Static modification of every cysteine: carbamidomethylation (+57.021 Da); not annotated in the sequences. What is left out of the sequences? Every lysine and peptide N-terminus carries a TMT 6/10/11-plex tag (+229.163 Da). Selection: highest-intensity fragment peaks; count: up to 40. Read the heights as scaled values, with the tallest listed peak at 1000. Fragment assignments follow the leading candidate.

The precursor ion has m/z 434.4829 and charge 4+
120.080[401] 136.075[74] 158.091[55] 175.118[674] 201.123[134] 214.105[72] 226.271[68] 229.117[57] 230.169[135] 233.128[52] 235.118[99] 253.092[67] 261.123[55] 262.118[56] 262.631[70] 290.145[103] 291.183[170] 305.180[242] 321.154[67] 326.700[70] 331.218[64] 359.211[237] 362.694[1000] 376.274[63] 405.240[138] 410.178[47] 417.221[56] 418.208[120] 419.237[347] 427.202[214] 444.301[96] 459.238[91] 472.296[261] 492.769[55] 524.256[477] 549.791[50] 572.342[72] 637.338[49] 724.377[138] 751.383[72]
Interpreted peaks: imm(F) at 120.080, y1-NH3 at 158.091, y1 at 175.118, internal-DL-CO at 201.123, y3++ at 214.105, internal-DL at 229.117, whole tag at 230.169, internal-PH at 235.118, internal-HD at 253.092, internal-FN at 262.118, y4++ at 262.631, y2 at 290.145, b3++ at 305.180, a1 at 331.218, b1 at 359.211, b4++ at 362.694, y3-NH3 at 410.178, b5++ at 419.237, y3 at 427.202, a2 at 444.301, b2 at 472.296, b6++ at 492.769, y4 at 524.256, b7++ at 549.791, y5 at 637.338, b4 at 724.377, y6 at 751.383
Peptide matches:
* ELHDLFNLPHDR, firm
PTMs: only the fixed ones
Elemental formula: C75[13C]4H120N21[15N]O22
Monoisotopic mass: 1733.9052 Da
Intensity explained: 83%
Taxon: Homo sapiens
Neutral mass: 1733.902 Da
Residues the ladder does not order: none

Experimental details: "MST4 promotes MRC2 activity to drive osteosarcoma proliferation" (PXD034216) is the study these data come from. Origin (species): Homo sapiens. Sample details: strain: SaOS-2; material: osteosarcoma cells; tmt mix: MST4 overexpression and empty vector control, three replicates each. Proteolytic enzyme: trypsin. Peptides were fragmented with HCD and the spectra were recorded on Orbitrap Fusion.